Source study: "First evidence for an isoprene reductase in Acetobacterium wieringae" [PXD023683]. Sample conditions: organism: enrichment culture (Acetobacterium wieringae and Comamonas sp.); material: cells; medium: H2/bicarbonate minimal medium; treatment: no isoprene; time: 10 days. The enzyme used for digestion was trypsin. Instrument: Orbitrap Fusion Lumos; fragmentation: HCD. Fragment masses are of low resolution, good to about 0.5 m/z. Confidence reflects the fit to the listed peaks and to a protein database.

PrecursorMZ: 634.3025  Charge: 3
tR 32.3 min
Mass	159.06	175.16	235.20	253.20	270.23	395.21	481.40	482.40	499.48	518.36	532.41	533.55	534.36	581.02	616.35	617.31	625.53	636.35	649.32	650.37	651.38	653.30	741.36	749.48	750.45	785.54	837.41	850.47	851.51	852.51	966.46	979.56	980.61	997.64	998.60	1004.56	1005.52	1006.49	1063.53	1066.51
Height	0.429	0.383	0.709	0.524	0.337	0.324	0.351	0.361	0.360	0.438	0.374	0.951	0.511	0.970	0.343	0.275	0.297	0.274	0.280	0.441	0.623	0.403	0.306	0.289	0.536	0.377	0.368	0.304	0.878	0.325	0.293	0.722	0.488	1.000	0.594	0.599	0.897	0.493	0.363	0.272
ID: LENDPTAPPEALEEYGR, near certain
Mods: none | Molecular formula: C82H125N21O31 | Precursor mass error: +0.3 ppm | Intensity explained: 25% | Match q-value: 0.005 | Observed mass: 1899.886 Da
Ions assigned: 175.16 is y1, 395.21 is y3, 653.30 is y5, 837.41 is y7, 966.46 is y8, 1063.53 is y9, 532.41 is y9²⁺, 581.02 is y10²⁺, 616.35 is y11²⁺, 741.36 is b7, 636.35 is y5-NH3, 749.48 is y6-NH3